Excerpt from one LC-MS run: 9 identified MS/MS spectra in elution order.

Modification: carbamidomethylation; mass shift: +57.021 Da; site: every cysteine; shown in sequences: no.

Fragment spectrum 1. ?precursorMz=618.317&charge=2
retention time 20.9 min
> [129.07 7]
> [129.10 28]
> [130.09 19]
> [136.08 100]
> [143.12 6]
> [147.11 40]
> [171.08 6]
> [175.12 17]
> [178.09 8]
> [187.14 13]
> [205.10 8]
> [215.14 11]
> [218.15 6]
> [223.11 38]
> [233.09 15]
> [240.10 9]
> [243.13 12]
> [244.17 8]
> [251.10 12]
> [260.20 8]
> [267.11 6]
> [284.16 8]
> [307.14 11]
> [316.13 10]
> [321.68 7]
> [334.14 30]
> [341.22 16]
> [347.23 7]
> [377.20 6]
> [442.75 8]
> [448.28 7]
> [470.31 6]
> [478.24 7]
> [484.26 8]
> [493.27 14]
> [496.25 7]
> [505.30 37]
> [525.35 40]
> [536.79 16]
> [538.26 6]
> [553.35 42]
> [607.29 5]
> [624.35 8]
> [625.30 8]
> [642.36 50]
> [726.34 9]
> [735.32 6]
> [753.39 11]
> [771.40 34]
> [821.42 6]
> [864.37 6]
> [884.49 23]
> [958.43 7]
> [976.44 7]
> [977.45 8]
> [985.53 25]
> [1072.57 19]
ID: YSTLEHGTSLK
Confidence: very high, 99%
Protein's organism: Homo sapiens
Neutral mass: 1234.619 Da
Marked peaks:
129.10 → y1-H2O
130.09 → y1-NH3
136.08 → Y immonium
147.11 → y1
187.14 → TL-CO internal
215.14 → TL internal
223.11 → a2
233.09 → b2-H2O
243.13 → LE internal
251.10 → b2
260.20 → y2
267.11 → EH internal
321.68 → y6(2+)
334.14 → b3-H2O
347.23 → y3
377.20 → y7-H2O(2+)
442.75 → y8(2+)
448.28 → y4
484.26 → y9-H2O(2+)
493.27 → y9(2+)
505.30 → y5
536.79 → y10(2+)
624.35 → y6-H2O
642.36 → y6
753.39 → y7-H2O
771.40 → y7
884.49 → y8
958.43 → b9-H2O
976.44 → b9
977.45 → b9+i
985.53 → y9
1072.57 → y10

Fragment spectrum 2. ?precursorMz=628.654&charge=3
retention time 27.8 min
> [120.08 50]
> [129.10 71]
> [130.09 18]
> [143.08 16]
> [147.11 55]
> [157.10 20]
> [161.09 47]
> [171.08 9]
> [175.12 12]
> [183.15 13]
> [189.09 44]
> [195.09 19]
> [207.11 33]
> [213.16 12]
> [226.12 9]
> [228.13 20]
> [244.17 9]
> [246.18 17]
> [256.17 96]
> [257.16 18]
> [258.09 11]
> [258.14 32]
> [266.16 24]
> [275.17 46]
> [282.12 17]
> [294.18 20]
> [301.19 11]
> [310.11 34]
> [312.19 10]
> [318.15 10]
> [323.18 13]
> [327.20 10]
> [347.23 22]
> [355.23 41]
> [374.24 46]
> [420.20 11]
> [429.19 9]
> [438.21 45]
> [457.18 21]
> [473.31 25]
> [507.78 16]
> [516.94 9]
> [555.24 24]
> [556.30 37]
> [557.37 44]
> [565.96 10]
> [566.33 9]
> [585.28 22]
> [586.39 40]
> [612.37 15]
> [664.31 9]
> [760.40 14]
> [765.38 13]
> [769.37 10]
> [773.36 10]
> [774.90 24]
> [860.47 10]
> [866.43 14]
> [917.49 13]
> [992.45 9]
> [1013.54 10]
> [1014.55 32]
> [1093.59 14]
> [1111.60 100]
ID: TSFN(+0.98)GHKPPGSSEPITVK
Confidence: very high, 99%
Protein's organism: Homo sapiens
Neutral mass: 1882.940 Da
Marked peaks:
120.08 → F immonium
129.10 → y1-H2O
130.09 → y1-NH3
147.11 → y1
161.09 → a2
171.08 → b2-H2O
189.09 → b2
246.18 → y2
294.18 → PIT-H2O internal
310.11 → N(+0.98)GH internal
312.19 → PIT internal
318.15 → b3-H2O
323.18 → GHK internal
347.23 → y3
438.21 → N(+0.98)GHK internal
457.18 → FN(+0.98)GH internal
507.78 → y10(2+)
516.94 → y15(3+)
555.24 → PPGSSE internal
556.30 → y11(2+)
557.37 → y5
565.96 → y16(3+)
769.37 → b15(2+)
773.36 → b7
774.90 → y15(2+)
860.47 → y8
917.49 → y9
1014.55 → y10
1093.59 → y11-H2O
1111.60 → y11

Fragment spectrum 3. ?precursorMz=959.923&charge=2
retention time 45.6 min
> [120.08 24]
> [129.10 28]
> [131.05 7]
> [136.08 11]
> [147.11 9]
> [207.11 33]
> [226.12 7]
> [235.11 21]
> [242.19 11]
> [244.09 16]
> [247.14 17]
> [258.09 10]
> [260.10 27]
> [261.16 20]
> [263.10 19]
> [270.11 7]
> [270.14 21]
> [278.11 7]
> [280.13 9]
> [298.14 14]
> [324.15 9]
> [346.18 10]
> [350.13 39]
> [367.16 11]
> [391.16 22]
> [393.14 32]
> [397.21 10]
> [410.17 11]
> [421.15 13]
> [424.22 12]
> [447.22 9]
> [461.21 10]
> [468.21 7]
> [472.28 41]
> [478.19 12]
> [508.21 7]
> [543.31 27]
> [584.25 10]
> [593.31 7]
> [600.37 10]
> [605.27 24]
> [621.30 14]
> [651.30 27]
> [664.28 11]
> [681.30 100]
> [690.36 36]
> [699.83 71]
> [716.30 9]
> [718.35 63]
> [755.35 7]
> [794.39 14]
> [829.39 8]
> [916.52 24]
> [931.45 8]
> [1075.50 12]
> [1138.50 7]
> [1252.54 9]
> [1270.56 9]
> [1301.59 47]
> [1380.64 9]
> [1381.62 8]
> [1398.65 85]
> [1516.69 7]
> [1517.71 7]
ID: (+43.01)-SFDQPPEGSHLPCYNK
Confidence: very high, 99%
Protein's organism: Homo sapiens
Neutral mass: 1917.831 Da
Marked peaks:
120.08 → F immonium
129.10 → y1-H2O
131.05 → b1
136.08 → Y immonium
147.11 → y1
226.12 → QP internal
235.11 → FD-CO internal
244.09 → DQ internal
258.09 → PC internal
260.10 → b2-H2O
261.16 → y2
263.10 → FD internal
278.11 → b2
324.15 → PPE internal
391.16 → FDQ internal
393.14 → b3
421.15 → PCY internal
424.22 → y3
468.21 → PPEGS internal
508.21 → PEGSH internal
584.25 → y4
605.27 → PPEGSH internal
621.30 → PEGSHL internal
651.30 → y11(2+)
664.28 → y5-NH3
681.30 → y5
699.83 → y12(2+)
755.35 → y13-NH3(2+)
794.39 → y6
931.45 → y7
1075.50 → y9
1301.59 → y11
1380.64 → y12-H2O
1381.62 → y12-NH3
1398.65 → y12

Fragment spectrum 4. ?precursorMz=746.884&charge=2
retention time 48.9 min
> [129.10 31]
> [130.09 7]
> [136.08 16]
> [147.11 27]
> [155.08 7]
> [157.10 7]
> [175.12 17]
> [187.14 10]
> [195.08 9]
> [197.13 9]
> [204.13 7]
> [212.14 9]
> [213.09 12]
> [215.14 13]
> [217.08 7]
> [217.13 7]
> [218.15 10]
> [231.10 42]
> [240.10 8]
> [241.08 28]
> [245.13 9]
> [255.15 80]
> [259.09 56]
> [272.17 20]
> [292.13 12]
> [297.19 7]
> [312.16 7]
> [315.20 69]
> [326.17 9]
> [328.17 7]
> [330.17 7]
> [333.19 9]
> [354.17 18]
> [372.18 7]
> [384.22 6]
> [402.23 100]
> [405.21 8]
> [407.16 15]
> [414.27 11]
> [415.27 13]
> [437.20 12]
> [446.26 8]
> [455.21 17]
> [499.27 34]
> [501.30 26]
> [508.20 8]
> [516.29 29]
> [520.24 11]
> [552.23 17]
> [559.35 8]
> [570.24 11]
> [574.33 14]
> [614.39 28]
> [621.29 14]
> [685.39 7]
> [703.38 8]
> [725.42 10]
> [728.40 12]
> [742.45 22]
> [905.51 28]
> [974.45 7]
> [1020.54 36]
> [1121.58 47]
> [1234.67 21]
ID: EELTDYQLVSPAK
Confidence: very high, 99%
Protein's organism: Homo sapiens
Neutral mass: 1491.753 Da
Marked peaks:
129.10 → y1-H2O
130.09 → y1-NH3
136.08 → Y immonium
147.11 → y1
187.14 → LT-CO internal
197.13 → LT-H2O internal
215.14 → LT internal
217.08 → TD internal
218.15 → y2
231.10 → a2
241.08 → b2-H2O
259.09 → b2
292.13 → YQ internal
297.19 → y3-H2O
312.16 → LTD-H2O internal
315.20 → y3
330.17 → LTD internal
354.17 → b3-H2O
372.18 → b3
384.22 → y4-H2O
402.23 → y4
405.21 → YQL internal
407.16 → DYQ internal
455.21 → b4-H2O
501.30 → y5
508.20 → TDYQ internal
520.24 → DYQL internal
570.24 → b5-H2O
614.39 → y6
725.42 → y7-NH3
742.45 → y7
905.51 → y8
974.45 → b8-H2O
1020.54 → y9
1121.58 → y10
1234.67 → y11

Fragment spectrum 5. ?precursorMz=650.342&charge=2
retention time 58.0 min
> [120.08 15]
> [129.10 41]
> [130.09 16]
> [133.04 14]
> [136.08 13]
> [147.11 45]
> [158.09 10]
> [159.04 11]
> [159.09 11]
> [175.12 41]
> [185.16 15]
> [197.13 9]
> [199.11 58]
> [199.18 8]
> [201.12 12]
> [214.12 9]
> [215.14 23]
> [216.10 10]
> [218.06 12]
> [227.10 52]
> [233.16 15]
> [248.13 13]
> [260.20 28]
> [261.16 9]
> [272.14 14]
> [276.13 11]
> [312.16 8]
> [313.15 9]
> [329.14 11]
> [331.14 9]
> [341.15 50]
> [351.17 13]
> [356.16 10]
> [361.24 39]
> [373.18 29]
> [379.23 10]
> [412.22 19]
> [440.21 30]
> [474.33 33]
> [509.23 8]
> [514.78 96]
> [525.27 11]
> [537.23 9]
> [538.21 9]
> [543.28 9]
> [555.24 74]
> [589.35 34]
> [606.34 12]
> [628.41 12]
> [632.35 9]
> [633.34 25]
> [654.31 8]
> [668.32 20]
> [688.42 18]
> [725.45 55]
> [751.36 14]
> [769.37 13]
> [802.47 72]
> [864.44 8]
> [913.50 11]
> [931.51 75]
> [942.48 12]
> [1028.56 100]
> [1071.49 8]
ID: (+43.01)-DIPENVDITLK
Confidence: very high, 99%
Protein's organism: Homo sapiens
Neutral mass: 1298.669 Da
Marked peaks:
129.10 → y1-H2O
130.09 → y1-NH3
147.11 → y1
159.04 → b1
260.20 → y2
329.14 → NVD internal
341.15 → PEN internal
351.17 → b3-H2O
361.24 → y3
440.21 → PENV internal
474.33 → y4
514.78 → y9(2+)
555.24 → PENVD internal
589.35 → y5
668.32 → PENVDI internal
688.42 → y6
802.47 → y7
913.50 → y8-H2O
931.51 → y8
1028.56 → y9

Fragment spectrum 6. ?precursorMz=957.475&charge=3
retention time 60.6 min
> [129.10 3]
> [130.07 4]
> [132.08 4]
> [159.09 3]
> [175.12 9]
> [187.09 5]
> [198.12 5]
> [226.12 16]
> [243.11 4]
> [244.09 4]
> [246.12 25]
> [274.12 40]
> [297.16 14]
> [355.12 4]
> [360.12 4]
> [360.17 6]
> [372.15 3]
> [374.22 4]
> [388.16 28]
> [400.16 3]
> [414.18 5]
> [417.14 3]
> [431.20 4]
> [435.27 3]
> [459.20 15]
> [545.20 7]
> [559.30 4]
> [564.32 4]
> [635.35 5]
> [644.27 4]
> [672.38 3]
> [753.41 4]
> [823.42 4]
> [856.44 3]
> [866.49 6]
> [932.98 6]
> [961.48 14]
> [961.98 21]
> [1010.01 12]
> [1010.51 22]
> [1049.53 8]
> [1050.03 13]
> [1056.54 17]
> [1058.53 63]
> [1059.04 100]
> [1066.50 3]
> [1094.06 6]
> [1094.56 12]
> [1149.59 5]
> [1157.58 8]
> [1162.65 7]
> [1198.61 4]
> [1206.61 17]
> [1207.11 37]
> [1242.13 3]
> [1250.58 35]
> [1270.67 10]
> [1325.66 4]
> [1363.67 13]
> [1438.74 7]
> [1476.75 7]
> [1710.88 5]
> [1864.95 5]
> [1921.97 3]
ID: SWNAPQAPPGPGPHLLPSNECVELFR
Confidence: very high, 99%
Protein's organism: Homo sapiens
Neutral mass: 2869.403 Da
Marked peaks:
159.09 → W immonium
175.12 → y1
198.12 → PQ-CO internal
226.12 → PQ internal
244.09 → NE internal
246.12 → a2
274.12 → b2
297.16 → APQ internal
360.17 → a3
388.16 → b3
431.20 → a4
435.27 → y3
459.20 → b4
564.32 → y4
823.42 → y6
932.98 → y16(2+)
961.48 → y17(2+)
961.98 → y17(2+)+i
1010.01 → y18(2+)
1010.51 → y18(2+)+i
1049.53 → y19-H2O(2+)
1050.03 → y19-NH3(2+)
1058.53 → y19(2+)
1059.04 → y19(2+)+i
1066.50 → y8
1094.06 → y20(2+)
1094.56 → y20(2+)+i
1206.61 → y22(2+)
1207.11 → y22(2+)+i
1242.13 → y23(2+)
1250.58 → y10
1363.67 → y11
1476.75 → y12
1710.88 → y14
1864.95 → y16
1921.97 → y17

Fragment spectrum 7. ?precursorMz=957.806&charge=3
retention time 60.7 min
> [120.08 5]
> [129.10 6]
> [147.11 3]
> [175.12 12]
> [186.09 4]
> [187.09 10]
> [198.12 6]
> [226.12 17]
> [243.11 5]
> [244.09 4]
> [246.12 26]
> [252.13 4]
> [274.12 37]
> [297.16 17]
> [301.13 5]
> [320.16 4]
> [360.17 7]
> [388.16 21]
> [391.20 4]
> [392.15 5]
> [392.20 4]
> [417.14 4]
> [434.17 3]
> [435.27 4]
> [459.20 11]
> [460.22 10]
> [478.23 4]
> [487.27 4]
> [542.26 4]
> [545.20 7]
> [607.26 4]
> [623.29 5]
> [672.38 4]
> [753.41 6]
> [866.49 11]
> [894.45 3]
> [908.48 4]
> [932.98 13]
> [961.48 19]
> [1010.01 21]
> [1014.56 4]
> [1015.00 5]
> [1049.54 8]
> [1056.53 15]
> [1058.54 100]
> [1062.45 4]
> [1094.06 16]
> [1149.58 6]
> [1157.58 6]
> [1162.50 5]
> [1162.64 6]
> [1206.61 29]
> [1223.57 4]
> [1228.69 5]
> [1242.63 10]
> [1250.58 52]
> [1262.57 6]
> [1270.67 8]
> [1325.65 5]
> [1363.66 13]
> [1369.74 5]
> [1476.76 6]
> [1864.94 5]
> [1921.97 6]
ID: SWNAPQAPPGPGPHLLPSNECVELFR picked at isotope +1
Confidence: high, 90%
Protein's organism: Homo sapiens
Neutral mass: 2870.396 Da (M+1 peak)
Marked peaks:
120.08 → F immonium
175.12 → y1
186.09 → NA internal
198.12 → PQ-CO internal
226.12 → PQ internal
244.09 → NE internal
246.12 → a2
252.13 → PPG internal
274.12 → b2
297.16 → APQ internal
301.13 → WN internal
360.17 → a3
388.16 → b3
435.27 → y3
459.20 → b4
894.45 → b18-NH3(2+)
932.98 → y16(2+)
961.48 → y17(2+)
1010.01 → y18(2+)
1049.54 → y19-H2O(2+)
1058.54 → y19(2+)
1094.06 → y20(2+)
1149.58 → y21-NH3(2+)
1206.61 → y22(2+)
1250.58 → y10
1363.66 → y11
1476.76 → y12
1864.94 → y16
1921.97 → y17

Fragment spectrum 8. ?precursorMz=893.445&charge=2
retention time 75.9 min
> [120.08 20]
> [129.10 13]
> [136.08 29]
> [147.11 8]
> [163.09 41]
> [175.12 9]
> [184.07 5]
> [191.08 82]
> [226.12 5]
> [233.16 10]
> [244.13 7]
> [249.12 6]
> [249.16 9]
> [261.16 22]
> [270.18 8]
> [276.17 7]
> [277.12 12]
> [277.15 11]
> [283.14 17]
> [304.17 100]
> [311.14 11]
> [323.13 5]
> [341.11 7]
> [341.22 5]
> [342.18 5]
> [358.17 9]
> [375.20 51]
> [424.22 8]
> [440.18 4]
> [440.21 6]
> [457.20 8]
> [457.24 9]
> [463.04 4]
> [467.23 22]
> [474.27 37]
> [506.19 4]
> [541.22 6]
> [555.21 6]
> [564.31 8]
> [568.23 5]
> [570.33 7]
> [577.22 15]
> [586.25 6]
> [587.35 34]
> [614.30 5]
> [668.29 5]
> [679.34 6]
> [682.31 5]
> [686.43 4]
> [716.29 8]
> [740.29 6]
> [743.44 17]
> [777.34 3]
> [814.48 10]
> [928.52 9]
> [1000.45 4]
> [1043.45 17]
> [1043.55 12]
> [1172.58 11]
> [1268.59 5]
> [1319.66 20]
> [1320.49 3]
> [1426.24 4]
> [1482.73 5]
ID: (+43.01)-FLYFEDNAGVIVNNK
Confidence: very high, 99%
Protein's organism: Homo sapiens
Neutral mass: 1784.875 Da
Marked peaks:
120.08 → F immonium
129.10 → y1-H2O
136.08 → Y immonium
147.11 → y1
163.09 → a1
191.08 → b1
244.13 → y2-NH3
249.12 → FE-CO internal
249.16 → LY-CO internal
261.16 → y2
270.18 → GVI internal
276.17 → a2
277.12 → FE internal
277.15 → LY internal
283.14 → YF-CO internal
304.17 → b2
311.14 → YF internal
341.22 → AGVI internal
342.18 → NAGV internal
358.17 → y3-NH3
375.20 → y3
424.22 → LYF internal
440.18 → YFE internal
457.24 → y4-NH3
467.23 → b3
474.27 → y4
506.19 → FEDN internal
555.21 → YFED internal
570.33 → y5-NH3
587.35 → y5
614.30 → b4
743.44 → y7
814.48 → y8
928.52 → y9
1043.45 → b8
1043.55 → y10
1172.58 → y11
1319.66 → y12
1482.73 → y13

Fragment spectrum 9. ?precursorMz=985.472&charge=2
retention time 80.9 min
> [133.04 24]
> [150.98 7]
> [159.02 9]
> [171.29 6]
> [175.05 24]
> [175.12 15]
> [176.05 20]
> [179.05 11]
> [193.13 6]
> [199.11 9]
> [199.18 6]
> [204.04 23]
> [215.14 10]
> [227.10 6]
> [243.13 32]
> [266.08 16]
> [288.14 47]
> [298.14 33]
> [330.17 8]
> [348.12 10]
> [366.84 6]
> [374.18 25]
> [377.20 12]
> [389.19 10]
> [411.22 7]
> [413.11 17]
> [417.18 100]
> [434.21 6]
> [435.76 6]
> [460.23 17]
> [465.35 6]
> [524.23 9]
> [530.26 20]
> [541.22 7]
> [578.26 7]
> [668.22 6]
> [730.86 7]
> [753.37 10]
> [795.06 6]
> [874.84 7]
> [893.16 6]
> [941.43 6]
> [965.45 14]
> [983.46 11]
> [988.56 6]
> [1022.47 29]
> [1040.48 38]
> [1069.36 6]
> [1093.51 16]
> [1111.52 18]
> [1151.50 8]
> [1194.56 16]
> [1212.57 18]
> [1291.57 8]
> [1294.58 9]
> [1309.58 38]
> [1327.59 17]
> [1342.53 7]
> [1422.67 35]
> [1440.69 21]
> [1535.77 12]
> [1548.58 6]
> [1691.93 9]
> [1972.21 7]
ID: (+43.01)-MLEILDTAGTEQFTAMR
Confidence: very high, 99%
Neutral mass: 1968.929 Da
Marked peaks:
175.05 → b1
175.12 → y1
215.14 → LE-CO internal
243.13 → LE internal
288.14 → b2
330.17 → LDT internal
377.20 → y3
389.19 → a3
417.18 → b3
460.23 → y4-H2O
530.26 → b4
753.37 → y6
965.45 → y8-H2O
983.46 → y8
1022.47 → y9-H2O
1040.48 → y9
1093.51 → y10-H2O
1111.52 → y10
1194.56 → y11-H2O
1212.57 → y11
1309.58 → y12-H2O
1327.59 → y12
1422.67 → y13-H2O
1440.69 → y13
1535.77 → y14-H2O

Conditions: The sample derives from Homo sapiens. Conditions of this sample: clinical group: histologically normal; time: adult; material: CD4+ T cells; extract: basic reversed-phase peptide fractionation; method: basic reversed-phase fractionation, LTQ Orbitrap Elite; fraction: 17. Note that fragmentation was by HCD.